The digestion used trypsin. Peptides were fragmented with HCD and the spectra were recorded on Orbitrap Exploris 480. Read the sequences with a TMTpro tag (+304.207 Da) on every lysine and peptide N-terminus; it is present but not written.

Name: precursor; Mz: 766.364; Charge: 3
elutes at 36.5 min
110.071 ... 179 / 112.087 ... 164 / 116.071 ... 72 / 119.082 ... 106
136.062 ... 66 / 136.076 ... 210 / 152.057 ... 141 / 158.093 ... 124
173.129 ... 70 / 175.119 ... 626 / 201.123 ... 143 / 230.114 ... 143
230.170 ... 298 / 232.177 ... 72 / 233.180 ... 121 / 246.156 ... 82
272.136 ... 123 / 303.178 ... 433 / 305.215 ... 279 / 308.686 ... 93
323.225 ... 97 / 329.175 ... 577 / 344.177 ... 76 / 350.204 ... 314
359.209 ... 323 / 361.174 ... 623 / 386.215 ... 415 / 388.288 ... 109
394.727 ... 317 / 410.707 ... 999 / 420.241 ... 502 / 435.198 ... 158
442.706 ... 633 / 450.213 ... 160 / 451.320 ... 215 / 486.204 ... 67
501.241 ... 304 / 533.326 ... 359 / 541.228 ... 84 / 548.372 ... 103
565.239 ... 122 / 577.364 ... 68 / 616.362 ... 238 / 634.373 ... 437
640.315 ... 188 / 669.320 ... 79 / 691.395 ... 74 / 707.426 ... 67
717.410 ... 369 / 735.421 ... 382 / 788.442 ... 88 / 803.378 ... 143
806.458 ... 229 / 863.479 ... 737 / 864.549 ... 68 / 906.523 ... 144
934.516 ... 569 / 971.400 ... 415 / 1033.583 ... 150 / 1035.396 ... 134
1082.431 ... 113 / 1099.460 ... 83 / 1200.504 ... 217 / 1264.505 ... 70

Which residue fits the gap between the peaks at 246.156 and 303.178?
The gap is 57.022, which matches glycine (G), residue mass 57.021.

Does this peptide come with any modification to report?
Yes, record trioxidation on C11 and oxidation on M15.

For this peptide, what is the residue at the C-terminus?
Arginine, written R.

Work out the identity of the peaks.
175.119 y1 +R | 246.156 y2 +A | 303.178 y3 +G | 450.213 y4 +M(+15.99) | 565.239 y5 +D | 361.174 y6^2 +R | 442.706 y7^2 +Y | 1035.396 y8 +C(+47.98) | 1264.505 y10 +TQ | 420.241 b1 +D | 533.326 b2 +L | 634.373 b3 +T | 735.421 b4 +T | 806.458 b5 +A | 863.479 b6 +G | 934.516 b7 +A | 1033.583 b8 +V | 158.093 y1-17 | 386.215 y4-64 | 501.241 y5-64 | 329.175 y6-64^2 | 410.707 y7-64^2 | 971.400 y8-64 | 1099.460 y9-64 | 1200.504 y10-64 | 616.362 b3-18 | 717.410 b4-18 | 788.442 b5-18 | 707.426 a4 | 906.523 a7 | 173.129 internal-VT-28 | 201.123 internal-VT | 230.114 internal-TQ | 272.136 internal-RD | 435.198 internal-YRD | 112.087 immonium R-17 | 136.076 immonium Y | 305.215 cleaved tag

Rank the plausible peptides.
DLTTAGAVTQC(+47.98)YRDM(+15.99)GAR, 85%

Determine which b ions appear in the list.
b1, b2, b3, b4, b5, b6, b7 and b8.

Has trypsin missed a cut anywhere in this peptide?
The chain stayed uncut after R13, which makes 1.

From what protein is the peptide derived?
Large ribosomal subunit protein eL20 (RPL18A, Q02543), residues 99 to 116.

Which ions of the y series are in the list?
y1, y2, y3, y4, y5, y6, y7, y8 and y10.